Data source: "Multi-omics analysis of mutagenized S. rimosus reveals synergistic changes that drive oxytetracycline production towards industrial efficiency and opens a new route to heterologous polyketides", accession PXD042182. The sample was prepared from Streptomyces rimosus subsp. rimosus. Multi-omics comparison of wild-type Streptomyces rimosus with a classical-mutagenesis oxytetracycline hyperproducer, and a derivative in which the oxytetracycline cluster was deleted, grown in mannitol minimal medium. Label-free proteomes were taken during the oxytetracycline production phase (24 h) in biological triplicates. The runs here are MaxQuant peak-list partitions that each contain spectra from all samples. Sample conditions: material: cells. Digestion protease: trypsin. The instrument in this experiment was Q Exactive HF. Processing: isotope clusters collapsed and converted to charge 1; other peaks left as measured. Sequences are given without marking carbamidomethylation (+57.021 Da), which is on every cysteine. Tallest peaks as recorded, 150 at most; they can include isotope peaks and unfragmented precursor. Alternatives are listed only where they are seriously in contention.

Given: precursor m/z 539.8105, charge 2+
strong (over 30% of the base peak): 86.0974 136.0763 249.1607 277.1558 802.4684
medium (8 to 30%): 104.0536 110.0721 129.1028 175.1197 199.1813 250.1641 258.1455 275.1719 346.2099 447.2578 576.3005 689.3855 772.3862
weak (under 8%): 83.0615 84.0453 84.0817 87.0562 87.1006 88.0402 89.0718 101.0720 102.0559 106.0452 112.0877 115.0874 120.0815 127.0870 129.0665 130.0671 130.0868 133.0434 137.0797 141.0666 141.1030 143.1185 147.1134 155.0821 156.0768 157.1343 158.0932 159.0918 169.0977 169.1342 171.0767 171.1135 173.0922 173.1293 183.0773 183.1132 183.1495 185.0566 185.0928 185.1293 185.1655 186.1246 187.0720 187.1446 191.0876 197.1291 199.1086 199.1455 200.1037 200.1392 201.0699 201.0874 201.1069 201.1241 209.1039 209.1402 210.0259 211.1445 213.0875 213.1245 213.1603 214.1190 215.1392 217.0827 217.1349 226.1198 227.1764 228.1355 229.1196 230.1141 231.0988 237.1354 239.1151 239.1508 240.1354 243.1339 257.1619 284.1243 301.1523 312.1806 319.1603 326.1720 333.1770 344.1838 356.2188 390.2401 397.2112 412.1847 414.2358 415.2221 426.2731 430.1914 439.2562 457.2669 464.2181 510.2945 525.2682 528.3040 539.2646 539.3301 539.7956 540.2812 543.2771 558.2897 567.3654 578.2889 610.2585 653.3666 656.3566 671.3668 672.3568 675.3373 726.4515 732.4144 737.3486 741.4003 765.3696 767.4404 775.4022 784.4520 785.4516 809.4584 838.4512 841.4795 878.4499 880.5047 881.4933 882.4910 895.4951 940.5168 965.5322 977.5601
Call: LYLIETAQK
Conf.: very high, 99%
Modifications: none
Molecular formula: C50H83N11O15
Precursor error: -0.5 ppm
Matched intensity: 72%
Cleavages seen: 8 of 8
Protein: Succinyl-diaminopimelate desuccinylase (dapE4, A0ABY3ZEZ4)
Residues: 196-204
Taxon: Streptomyces rimosus
Fragment ions: 147.1134: y1, 275.1719: y2, 346.2099: y3, 447.2578: y4, 576.3005: y5, 689.3855: y6, 802.4684: y7, 965.5322: y8, 277.1558: b2, 390.2401: b3, 129.1028: y1-H2O, 130.0868: y1-NH3, 257.1619: y2-H2O, 258.1455: y2-NH3, 558.2897: y5-H2O, 672.3568: y6-NH3, 784.4520: y7-H2O, 249.1607: a2, 155.0821: int(TA-H2O), 173.0922: int(TA), 199.1813: int(LI-CO), 200.1037: int(AQ), 213.0875: int(ET-H2O), 215.1392: int(IE-CO), 227.1764: int(LI), 231.0988: int(ET), 243.1339: int(IE), 301.1523: int(TAQ), 326.1720: int(IET-H2O), 344.1838: int(IET), 356.2188: int(LIE), 415.2221: int(IETA), 430.1914: int(ETAQ), 457.2669: int(LIET), 84.0453: imm(E-H2O), 84.0817: imm(K-NH3), 86.0974: imm(L/I), 101.0720: imm(Q), 102.0559: imm(E), 136.0763: imm(Y), 87.1006: imm(L/I) 13C, 137.0797: imm(Y) 13C, 250.1641: a2 13C